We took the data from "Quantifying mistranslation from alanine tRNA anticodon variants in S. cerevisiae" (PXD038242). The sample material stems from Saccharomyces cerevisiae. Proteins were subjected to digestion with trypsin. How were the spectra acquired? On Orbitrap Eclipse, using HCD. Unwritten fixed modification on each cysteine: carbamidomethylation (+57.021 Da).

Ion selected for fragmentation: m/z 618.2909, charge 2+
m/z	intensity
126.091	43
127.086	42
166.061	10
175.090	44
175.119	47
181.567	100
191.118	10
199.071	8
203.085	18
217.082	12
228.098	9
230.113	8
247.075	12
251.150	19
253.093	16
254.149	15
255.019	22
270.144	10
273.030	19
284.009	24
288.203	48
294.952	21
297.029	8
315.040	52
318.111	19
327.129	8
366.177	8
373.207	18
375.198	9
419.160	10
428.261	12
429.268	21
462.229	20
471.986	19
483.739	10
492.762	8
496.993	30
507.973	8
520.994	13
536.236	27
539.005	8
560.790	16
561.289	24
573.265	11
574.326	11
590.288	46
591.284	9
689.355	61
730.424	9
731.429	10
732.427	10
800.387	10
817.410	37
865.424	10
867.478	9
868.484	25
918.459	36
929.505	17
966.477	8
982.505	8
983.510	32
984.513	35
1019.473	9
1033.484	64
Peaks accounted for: a2 at 175.090; y1 at 175.119; b2 at 203.085; b3 at 318.111; y3 at 375.198; b4 at 419.160; y4 at 462.229; y5-NH3 at 573.265; y5 at 590.288; y6 at 689.355; y7-NH3 at 800.387; y7 at 817.410; y8 at 918.459; y9 at 1033.484
Proposed peptide: AMDTQVQSAER [0.99]
PTMs: none | Chemical formula: C48H82N16O20S | Calculated mass: 1234.5612 Da | Explained intensity: 32% | Cleavages seen: 8 of 10 | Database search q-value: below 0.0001 | Species: Saccharomyces cerevisiae | Measured neutral mass: 1234.567 Da | Stretches of unproven order: A1-M2, A9-E10